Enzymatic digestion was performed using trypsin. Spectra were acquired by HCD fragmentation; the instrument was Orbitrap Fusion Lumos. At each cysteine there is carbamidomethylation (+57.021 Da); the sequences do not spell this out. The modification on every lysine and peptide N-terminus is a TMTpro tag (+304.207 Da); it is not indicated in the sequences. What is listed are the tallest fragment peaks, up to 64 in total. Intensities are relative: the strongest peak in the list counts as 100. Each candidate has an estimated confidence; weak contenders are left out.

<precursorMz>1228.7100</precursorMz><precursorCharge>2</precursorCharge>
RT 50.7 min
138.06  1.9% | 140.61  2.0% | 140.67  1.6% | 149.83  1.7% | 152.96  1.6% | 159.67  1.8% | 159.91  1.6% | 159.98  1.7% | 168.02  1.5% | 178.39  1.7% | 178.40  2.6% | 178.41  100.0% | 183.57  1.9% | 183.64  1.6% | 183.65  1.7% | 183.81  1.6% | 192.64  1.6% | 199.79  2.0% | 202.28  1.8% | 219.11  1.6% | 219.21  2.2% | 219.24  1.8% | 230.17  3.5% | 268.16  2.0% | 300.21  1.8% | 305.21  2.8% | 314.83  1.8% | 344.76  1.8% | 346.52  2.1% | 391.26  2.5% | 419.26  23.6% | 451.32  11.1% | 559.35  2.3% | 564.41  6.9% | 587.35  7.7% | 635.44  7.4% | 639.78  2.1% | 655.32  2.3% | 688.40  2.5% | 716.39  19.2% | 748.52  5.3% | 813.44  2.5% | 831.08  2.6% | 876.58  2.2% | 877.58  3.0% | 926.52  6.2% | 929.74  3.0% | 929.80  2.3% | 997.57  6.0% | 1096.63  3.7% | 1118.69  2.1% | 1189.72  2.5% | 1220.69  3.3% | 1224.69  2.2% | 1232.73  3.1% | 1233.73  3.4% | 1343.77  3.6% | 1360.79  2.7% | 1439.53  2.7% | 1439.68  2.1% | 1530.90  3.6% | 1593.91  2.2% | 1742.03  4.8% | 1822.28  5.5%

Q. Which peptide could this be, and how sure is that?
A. NPAEPIAVQNNQQLALK (confidence 0.99)

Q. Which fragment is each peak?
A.
451.32: y1
564.41: y2
635.44: y3
748.52: y4
876.58: y5
1118.69: y7
1232.73: y8
1360.79: y9
1530.90: y11
419.26: b1
587.35: b3
716.39: b4
813.44: b5
926.52: b6
997.57: b7
1096.63: b8
1224.69: b9
1343.77: y9-NH3
391.26: a1
559.35: a3
688.40: a4
305.21: tag ion
1233.73: y8 13C

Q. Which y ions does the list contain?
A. y1, y2, y3, y4, y5, y7, y8, y9 and y11.

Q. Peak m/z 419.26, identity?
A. The peak at m/z 419.26 is assigned to b1, which represents the first residue (N), charge 1+.